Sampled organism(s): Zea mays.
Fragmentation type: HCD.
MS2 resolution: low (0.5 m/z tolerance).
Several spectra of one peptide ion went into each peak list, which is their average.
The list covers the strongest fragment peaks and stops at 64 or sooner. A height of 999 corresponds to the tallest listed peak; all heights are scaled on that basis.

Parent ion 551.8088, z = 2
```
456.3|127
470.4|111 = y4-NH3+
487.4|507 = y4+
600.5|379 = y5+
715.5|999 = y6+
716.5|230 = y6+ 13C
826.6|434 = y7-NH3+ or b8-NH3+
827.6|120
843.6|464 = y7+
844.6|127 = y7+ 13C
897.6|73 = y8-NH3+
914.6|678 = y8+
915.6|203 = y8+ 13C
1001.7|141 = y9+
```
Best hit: TSAQDIINLK
Estimated confidence: 0.99
Modified residues: none
Calculated mass: 1101.6030 Da
Explained intensity: 95%
Cleavages seen: 6 of 9
Residues the ladder does not order: I7-K10